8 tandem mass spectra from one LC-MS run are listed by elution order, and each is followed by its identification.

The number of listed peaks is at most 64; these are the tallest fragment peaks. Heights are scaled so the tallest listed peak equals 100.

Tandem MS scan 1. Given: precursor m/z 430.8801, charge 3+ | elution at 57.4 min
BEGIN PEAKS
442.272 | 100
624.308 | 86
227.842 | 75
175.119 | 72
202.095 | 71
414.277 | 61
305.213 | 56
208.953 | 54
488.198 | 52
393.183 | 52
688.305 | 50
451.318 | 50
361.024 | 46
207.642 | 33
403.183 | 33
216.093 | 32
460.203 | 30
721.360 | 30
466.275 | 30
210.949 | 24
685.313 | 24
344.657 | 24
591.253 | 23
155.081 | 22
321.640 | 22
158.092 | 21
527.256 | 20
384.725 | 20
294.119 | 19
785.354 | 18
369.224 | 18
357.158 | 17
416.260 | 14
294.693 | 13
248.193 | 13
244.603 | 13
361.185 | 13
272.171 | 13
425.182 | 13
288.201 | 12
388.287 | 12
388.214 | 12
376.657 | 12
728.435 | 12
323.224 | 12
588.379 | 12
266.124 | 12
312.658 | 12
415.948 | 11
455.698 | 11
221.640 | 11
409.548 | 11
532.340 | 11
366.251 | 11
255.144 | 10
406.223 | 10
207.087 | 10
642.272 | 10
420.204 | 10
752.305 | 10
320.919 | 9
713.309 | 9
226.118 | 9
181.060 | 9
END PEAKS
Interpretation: [+304.2071]-HPPGEM[+15.9949]M[+15.9949]R
Probability correct: 90%
Formula: C47[13C]7H88N14[15N]2O16S2
Monoisotopic mass: 1289.6181 Da
Error: +0.3 ppm
Share of listed intensity explained: 32%
Order taken from the database: P3-M7
Peaks accounted for:
y1-NH3 158.092
y1 175.119
b1++ 221.640
intact tag 305.213
y6-CH4SO++ 344.657
y6++ 376.657
y7-CH4SO++ 393.183
prec-CH4SO+++ 409.548
a1 414.277
y7++ 425.182
b1 442.272
y5-CH4SO 591.253
y6-CH4SO 688.305
y6 752.305
y7-CH4SO 785.354

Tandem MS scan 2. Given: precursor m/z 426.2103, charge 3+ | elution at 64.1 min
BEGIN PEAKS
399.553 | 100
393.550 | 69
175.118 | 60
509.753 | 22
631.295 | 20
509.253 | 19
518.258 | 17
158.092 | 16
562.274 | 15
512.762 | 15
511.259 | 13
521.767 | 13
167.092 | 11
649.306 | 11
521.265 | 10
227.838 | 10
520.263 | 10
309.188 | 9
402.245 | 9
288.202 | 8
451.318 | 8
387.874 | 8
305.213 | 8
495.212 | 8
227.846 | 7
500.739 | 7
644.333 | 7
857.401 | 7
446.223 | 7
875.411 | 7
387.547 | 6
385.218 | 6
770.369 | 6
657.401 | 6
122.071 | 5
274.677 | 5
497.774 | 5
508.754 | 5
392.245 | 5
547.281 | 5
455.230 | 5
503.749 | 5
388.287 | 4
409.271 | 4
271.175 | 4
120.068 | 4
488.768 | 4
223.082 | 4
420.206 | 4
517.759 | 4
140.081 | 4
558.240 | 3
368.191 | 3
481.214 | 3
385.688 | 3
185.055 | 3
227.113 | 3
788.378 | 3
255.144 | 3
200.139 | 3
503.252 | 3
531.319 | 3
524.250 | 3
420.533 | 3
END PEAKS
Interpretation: [+304.2071]-SRS[+79.9663]C[+57.0215]NIR
Probability correct: 98%
Formula: C41[13C]7H87N16[15N]2O18PS
Monoisotopic mass: 1275.6080 Da
Error: +0.9 ppm
Share of listed intensity explained: 39%
Order taken from the database: none
Peaks accounted for:
y1-NH3 158.092
y1 175.118
y2-NH3 271.175
b2++ 274.677
y2 288.202
intact tag 305.213
b3-H3PO4++ 309.188
y3-NH3 385.218
b1 392.245
prec-H3PO4+++ 393.550
y3 402.245
prec-H2O+++ 420.206
prec-NH3+++ 420.533
b5-H3PO4++ 446.223
b5++ 495.212
b2-NH3 531.319
y4 562.274
y5-H3PO4 631.295

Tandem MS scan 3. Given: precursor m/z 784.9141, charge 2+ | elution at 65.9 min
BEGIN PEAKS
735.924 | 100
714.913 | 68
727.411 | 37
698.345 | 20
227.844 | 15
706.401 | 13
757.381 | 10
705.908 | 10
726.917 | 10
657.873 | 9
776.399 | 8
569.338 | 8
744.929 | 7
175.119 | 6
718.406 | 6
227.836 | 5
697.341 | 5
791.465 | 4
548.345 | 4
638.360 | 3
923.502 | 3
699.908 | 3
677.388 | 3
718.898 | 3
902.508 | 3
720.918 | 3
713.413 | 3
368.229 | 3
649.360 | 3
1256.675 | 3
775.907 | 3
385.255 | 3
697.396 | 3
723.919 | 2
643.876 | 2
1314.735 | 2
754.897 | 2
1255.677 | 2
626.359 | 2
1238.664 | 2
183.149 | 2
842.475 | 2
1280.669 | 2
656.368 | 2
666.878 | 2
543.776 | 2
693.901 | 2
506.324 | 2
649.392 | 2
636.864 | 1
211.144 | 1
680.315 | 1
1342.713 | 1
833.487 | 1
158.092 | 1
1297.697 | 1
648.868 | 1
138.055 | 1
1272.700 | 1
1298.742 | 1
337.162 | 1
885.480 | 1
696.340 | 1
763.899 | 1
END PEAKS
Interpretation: [+304.2071]-SRERS[+79.9663]PSPLR
Probability correct: 98%
Formula: C56[13C]7H111N20[15N]2O22P
Monoisotopic mass: 1567.8156 Da
Error: -1.3 ppm
Share of listed intensity explained: 35%
Order taken from the database: S1-R2, P6-S7, P8-L9
Peaks accounted for:
y1-NH3 158.092
y1 175.119
y3-NH3 368.229
y3 385.255
b2 548.345
y5 569.338
y6-H3PO4 638.360
b9-H3PO4++ 648.868
a3 649.392
b3 677.388
prec-H3PO4++ 735.924
prec-H2O++ 775.907
prec-NH3++ 776.399
b4 833.487
b5-H3PO4 902.508
y8-H3PO4 923.502

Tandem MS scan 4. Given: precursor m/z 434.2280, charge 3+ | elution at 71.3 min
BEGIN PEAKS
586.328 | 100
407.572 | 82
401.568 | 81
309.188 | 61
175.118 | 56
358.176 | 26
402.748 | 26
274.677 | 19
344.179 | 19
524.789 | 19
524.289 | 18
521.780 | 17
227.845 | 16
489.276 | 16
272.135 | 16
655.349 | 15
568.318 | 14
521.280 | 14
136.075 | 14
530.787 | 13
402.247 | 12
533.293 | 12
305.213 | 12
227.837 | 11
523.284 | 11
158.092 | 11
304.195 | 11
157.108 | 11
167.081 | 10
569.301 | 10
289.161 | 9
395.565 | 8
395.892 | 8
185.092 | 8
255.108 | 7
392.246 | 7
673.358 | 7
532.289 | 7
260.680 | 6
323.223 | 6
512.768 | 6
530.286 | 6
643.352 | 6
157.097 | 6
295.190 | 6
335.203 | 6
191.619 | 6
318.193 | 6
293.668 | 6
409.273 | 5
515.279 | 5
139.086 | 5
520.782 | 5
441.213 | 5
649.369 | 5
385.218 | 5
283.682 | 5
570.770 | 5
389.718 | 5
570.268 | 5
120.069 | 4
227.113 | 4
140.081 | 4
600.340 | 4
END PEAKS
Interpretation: [+304.2071]-SRS[+79.9663]PSLNR
Probability correct: 99%
Formula: C44[13C]7H91N16[15N]2O19P
Monoisotopic mass: 1299.6621 Da
Error: +0.1 ppm
Share of listed intensity explained: 54%
Order taken from the database: none
Peaks accounted for:
int(PS-CO) 157.097
y1-H2O 157.108
y1-NH3 158.092
int(PS-H2O) 167.081
y1 175.118
int(PS) 185.092
y2-NH3 272.135
b2++ 274.677
y2 289.161
y5++ 293.668
intact tag 305.213
b3-H3PO4++ 309.188
b3++ 358.176
y3-NH3 385.218
b1 392.246
prec-H3PO4+++ 401.568
y3 402.247
b5-H2O++ 441.213
y4 489.276
y5-H2O 568.318
y5-NH3 569.301
y5 586.328
y6-H3PO4 655.349

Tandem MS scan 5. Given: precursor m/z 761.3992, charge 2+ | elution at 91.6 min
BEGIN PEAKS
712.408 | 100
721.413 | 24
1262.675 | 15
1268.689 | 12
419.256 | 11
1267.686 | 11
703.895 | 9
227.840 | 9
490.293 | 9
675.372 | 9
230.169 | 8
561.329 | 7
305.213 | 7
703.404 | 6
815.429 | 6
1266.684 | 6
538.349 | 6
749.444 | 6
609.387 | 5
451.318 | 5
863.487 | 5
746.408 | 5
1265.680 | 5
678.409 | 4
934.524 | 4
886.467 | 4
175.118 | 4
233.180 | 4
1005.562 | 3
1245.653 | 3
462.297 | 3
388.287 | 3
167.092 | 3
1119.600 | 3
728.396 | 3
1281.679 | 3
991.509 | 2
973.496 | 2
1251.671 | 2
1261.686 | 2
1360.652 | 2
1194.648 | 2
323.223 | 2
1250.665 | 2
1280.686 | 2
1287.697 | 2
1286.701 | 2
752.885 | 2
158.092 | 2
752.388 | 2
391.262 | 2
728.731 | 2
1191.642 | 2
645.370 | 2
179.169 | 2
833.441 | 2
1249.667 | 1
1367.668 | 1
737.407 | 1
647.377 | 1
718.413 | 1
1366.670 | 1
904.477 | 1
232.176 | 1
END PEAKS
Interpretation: [+304.2071]-NAANAS[+79.9663]ASK[+304.2071]
Probability correct: 98%
Formula: C48[13C]14H107N14[15N]4O23P
Monoisotopic mass: 1520.7845 Da
Error: -0.4 ppm
Share of listed intensity explained: 56%
Order taken from the database: none
Peaks accounted for:
intact tag 305.213
a1 391.262
b1 419.256
y1 451.318
a2 462.297
b2 490.293
y2 538.349
b3 561.329
y3 609.387
a4 647.377
b4 675.372
y4-H3PO4 678.409
prec-H3PO4++ 712.408
a5 718.413
b5-H2O 728.396
b5 746.408
y5-H3PO4 749.444
prec-H2O++ 752.388
prec-NH3++ 752.885
b6-H3PO4 815.429
y6-H3PO4 863.487
b7-H3PO4 886.467
y7-H3PO4 934.524
b8-H3PO4 973.496
y8-H3PO4 1005.562

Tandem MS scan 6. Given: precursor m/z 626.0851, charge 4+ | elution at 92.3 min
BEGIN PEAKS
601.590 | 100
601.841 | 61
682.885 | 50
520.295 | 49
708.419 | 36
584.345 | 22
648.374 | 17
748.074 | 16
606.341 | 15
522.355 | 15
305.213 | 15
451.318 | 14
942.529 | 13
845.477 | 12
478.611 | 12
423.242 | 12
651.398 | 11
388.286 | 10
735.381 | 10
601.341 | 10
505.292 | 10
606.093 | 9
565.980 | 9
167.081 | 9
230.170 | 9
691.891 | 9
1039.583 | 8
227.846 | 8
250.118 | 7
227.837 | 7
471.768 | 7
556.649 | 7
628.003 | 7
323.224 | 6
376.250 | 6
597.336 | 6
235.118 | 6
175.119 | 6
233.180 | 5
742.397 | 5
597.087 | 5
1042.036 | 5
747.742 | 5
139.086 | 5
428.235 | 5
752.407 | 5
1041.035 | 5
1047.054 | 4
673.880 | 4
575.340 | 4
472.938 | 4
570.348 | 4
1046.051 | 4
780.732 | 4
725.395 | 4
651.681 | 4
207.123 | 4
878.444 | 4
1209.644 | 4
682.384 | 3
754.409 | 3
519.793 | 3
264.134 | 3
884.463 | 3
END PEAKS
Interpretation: [+304.2071]-AETEK[+304.2071]QS[+79.9663]PPHGEAK[+304.2071]
Probability correct: 99%
Formula: C87[13C]21H177N22[15N]6O36P
Monoisotopic mass: 2500.3145 Da
Error: -1.3 ppm
Share of listed intensity explained: 67%
Order taken from the database: none
Peaks accounted for:
int(PH-CO) 207.123
int(PH) 235.118
intact tag 305.213
b1 376.250
y5++ 423.242
y1 451.318
y6++ 471.768
b2 505.292
y7++ 520.295
y2 522.355
b5-H2O++ 575.340
b5++ 584.345
prec-H3PO4++++ 601.590
prec-H3PO4++++ iso1 601.841
b3 606.341
b6++ 648.374
y3 651.398
b7-H3PO4++ 682.885
y4 708.419
b4 735.381
y5 845.477
y6 942.529
y7 1039.583

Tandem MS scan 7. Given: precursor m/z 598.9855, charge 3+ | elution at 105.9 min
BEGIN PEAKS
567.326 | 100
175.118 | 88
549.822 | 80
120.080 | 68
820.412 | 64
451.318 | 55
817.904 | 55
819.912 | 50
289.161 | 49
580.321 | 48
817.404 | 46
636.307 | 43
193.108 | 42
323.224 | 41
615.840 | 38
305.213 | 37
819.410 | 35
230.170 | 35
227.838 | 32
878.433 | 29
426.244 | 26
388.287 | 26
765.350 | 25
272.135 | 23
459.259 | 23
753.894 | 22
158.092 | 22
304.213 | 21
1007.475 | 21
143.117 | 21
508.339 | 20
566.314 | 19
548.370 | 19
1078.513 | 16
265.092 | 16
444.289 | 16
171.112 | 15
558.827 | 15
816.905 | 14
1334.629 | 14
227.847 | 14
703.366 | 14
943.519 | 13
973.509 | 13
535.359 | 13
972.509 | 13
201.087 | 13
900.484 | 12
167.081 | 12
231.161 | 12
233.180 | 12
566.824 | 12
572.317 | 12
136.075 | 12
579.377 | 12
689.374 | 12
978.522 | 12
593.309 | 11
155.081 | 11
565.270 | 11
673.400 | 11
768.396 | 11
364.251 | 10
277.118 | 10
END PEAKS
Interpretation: [+304.2071]-RQQAELEAFENR
Probability correct: 99%
Formula: C70[13C]7H124N22[15N]2O25
Monoisotopic mass: 1793.9345 Da
Error: +0.1 ppm
Share of listed intensity explained: 36%
Order taken from the database: none
Peaks accounted for:
Imm-F 120.080
y1-NH3 158.092
y1 175.118
b1++ 231.161
y2-NH3 272.135
y2 289.161
intact tag 305.213
b5++ 459.259
y4 565.270
b7++ 580.321
prec-NH3+++ 593.309
b8++ 615.840
y5 636.307
b9++ 689.374
b10++ 753.894
y6 765.350
y7 878.433
b5-NH3 900.484
y8 1007.475
y9 1078.513
y11 1334.629

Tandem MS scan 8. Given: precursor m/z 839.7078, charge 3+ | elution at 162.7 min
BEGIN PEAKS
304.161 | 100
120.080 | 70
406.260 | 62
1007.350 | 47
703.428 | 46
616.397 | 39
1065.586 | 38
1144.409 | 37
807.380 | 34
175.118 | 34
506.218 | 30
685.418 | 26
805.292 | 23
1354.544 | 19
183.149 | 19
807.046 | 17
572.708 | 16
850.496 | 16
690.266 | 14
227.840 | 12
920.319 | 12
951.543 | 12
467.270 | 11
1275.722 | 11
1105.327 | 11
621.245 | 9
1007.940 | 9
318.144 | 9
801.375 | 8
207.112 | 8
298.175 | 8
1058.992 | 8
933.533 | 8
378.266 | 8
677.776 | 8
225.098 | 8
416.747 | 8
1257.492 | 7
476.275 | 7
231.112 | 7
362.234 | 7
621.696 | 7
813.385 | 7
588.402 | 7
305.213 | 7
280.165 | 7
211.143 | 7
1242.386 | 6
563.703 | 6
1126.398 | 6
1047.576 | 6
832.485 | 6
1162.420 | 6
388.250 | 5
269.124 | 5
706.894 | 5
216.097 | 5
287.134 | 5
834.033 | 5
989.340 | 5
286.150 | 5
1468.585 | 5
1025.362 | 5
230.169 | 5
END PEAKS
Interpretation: [+304.2071]-TPLSFTNPLHSDDS[+79.9663]DSDER
Probability correct: 99%
Formula: C96[13C]7H159N26[15N]2O43P
Monoisotopic mass: 2516.1029 Da
Error: -0.5 ppm
Share of listed intensity explained: 86%
Order taken from the database: P2-L3, P8-L9, S11-S14, S16-D17
Peaks accounted for:
Imm-F 120.080
y1 175.118
int(PL-CO) 183.149
int(PL) 211.143
int(TN) 216.097
int(HS) 225.098
int(PLS-H2O) 280.165
y2-H2O 286.150
y2-NH3 287.134
int(PLS) 298.175
y2 304.161
intact tag 305.213
a1 378.266
b1 406.260
y4 506.218
y10-H3PO4++ 572.708
a3 588.402
b3 616.397
y5 621.245
y10++ 621.696
y12-H3PO4++ 677.776
b4-H2O 685.418
y6-H3PO4 690.266
b4 703.428
b10++ 706.894
y7-H3PO4 805.292
prec-H3PO4+++ 807.046
prec-H3PO4+++ iso1 807.380
b5-H2O 832.485
prec-NH3+++ 834.033
b5 850.496
y8-H3PO4 920.319
b6-H2O 933.533
b6 951.543
y9-H3PO4 1007.350
b7-H2O 1047.576
b7 1065.586
y9 1105.327
y10-H3PO4 1144.409
y10 1242.386
y11-H3PO4 1257.492
b9 1275.722
y12-H3PO4 1354.544
y13-H3PO4 1468.585

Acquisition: This sample is of Homo sapiens origin. The study identifies TBK1 phosphorylation targets linked to ALS/FTD by comparing isogenic induced pluripotent stem cell lines with different TBK1 genotypes, both as proliferating stem cells and as induced excitatory neurons. Samples were multiplexed with TMTpro 18-plex labels and analysed by phosphoproteomics normalised to protein abundance. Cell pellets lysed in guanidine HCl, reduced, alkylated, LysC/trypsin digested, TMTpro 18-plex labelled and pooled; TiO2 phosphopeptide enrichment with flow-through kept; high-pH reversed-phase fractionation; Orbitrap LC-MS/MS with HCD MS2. The digest was prepared with trypsin. MS/MS fragmentation: HCD.